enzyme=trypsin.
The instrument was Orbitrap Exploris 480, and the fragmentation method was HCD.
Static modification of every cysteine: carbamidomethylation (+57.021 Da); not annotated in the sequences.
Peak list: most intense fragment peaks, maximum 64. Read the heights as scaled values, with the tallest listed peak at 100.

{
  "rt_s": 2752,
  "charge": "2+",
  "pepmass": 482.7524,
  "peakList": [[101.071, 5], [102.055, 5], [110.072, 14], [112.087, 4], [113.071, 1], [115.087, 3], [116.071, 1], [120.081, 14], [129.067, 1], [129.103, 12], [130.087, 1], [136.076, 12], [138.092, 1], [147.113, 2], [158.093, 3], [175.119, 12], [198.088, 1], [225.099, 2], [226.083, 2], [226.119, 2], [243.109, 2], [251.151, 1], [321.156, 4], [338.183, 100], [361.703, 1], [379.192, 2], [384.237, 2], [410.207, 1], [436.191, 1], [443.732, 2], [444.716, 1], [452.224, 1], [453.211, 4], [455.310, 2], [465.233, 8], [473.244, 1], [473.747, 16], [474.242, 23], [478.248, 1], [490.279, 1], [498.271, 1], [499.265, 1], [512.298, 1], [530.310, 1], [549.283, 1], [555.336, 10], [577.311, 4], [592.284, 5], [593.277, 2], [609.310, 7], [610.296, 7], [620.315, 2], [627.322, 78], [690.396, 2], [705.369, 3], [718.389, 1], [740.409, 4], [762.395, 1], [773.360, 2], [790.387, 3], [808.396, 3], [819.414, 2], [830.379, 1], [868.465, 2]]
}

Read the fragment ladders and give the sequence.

Given a precursor m/z of 482.7524 and a charge of 2+, the neutral mass equals 963.490 Da.

The y series is read from the C-terminus and starts from water plus a proton (19.018):
y1 175.119: +156.101 = R
y2 338.183: +163.064 = Y
y3 453.211: +115.028 = D
y4 609.310: +156.099 = R
What is left from the last y ion to MH+: 355.19 = a gap (residues unknown)

b-ion series, N-terminus onward, starting at 1.007 (a proton):
b2 243.109: +242.102 = a gap, perhaps N + Q
b4 512.298: +269.189 = a gap, perhaps L/I + R
b5 627.322: +115.024 = D
b6 790.387: +163.065 = Y
Gap from the last b ion to MH+ - H2O: 156.10 = R

Given the precursor mass, the b ion at 243.109 and the y ion at 609.310 break bonds that are 113.09 apart: L/I

These steps get as far as <gap 242.102>LRDYR, leaving the gaps open. Each L may be isoleucine.

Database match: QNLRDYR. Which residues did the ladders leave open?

242.102 Da is QN, whose residues add up to 242.102.
The peptide's calculated mass is 963.489 Da.

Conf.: 99%
Interpreted peaks: 175.119 (y1), 338.183 (y2), 453.211 (y3), 609.310 (y4), 361.703 (y5²⁺), 243.109 (b2), 512.298 (b4), 627.322 (b5), 790.387 (b6), 158.093 (y1-NH3), 321.156 (y2-NH3), 592.284 (y4-NH3), 705.369 (y5-NH3), 819.414 (y6-NH3), 410.207 (y6-NH3²⁺), 225.099 (b2-H2O), 226.083 (b2-NH3), 610.296 (b5-NH3), 773.360 (b6-NH3), 101.071 (a1), 762.395 (a6), 473.747 (prec-H2O²⁺), 474.242 (prec-NH3²⁺), 384.237 (NLR internal), 499.265 (NLRD internal), 112.087 (Imm-R-NH3), 136.076 (Imm-Y)